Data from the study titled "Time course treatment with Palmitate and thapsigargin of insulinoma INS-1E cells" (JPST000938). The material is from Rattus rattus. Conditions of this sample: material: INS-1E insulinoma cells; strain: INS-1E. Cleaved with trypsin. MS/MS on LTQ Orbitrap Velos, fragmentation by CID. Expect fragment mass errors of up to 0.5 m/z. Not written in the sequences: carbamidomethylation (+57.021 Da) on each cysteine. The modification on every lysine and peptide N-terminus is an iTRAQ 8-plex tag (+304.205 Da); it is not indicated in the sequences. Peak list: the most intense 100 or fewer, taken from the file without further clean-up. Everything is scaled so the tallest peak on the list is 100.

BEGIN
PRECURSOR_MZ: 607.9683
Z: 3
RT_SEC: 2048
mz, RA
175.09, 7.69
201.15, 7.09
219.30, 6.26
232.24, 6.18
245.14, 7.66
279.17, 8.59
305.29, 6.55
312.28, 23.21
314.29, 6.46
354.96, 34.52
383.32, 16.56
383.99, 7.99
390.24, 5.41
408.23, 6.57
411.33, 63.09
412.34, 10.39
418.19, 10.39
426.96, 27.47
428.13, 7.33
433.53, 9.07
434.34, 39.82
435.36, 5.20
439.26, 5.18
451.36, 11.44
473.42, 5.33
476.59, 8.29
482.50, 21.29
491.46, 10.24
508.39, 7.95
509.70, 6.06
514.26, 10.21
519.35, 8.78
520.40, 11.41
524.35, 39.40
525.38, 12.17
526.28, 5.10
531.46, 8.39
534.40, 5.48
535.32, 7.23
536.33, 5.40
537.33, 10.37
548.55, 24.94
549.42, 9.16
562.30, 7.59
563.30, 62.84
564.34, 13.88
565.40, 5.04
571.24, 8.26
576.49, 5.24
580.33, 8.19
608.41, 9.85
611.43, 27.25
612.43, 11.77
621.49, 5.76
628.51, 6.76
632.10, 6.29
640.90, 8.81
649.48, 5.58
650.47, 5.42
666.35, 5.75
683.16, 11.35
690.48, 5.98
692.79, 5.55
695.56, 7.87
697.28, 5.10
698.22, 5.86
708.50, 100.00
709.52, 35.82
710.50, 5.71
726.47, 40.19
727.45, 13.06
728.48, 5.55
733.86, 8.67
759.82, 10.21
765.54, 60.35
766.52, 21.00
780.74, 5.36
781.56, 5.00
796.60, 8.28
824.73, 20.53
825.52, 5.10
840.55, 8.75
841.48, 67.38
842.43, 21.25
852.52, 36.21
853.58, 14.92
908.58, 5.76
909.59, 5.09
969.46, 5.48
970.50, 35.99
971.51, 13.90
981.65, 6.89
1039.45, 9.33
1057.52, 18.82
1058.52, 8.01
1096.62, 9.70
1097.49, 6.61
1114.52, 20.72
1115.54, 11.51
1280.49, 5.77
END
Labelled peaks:
| m/z | ion |
|---|---|
| 312.28 | y2 |
| 354.96 | y6++ |
| 383.32 | y7++ |
| 411.33 | y3 |
| 412.34 | y3 isotope |
| 426.96 | y8++ |
| 434.34 | b1 |
| 435.36 | b1 isotope |
| 482.50 | y9-H2O++ |
| 491.46 | y9++ |
| 520.40 | b6-H2O++ |
| 524.35 | y4 |
| 525.38 | y4 isotope |
| 535.32 | a2 |
| 563.30 | b2 |
| 564.34 | b2 isotope |
| 611.43 | y5 |
| 612.43 | y5 isotope |
| 640.90 | b9-H2O++ |
| 690.48 | y6-H2O |
| 708.50 | y6 |
| 709.52 | y6 isotope |
| 726.47 | b3 |
| 727.45 | b3 isotope |
| 765.54 | y7 |
| 766.52 | y7 isotope |
| 824.73 | b12++ |
| 841.48 | b4 |
| 842.43 | b4 isotope |
| 852.52 | y8 |
| 853.58 | y8 isotope |
| 970.50 | b5 |
| 971.51 | b5 isotope |
| 981.65 | y9 |
| 1057.52 | b6 |
| 1058.52 | b6 isotope |
| 1096.62 | y10 |
| 1114.52 | b7 |
| 1115.54 | b7 isotope |
Leading candidate: Q(+0.98)EYDESGPSIVHR
ID confidence: 0.98
Mods: deamidation on Q1 | Calculated monoisotopic mass: 1820.8848 Da | Backbone bonds with an ion: 12 of 12 | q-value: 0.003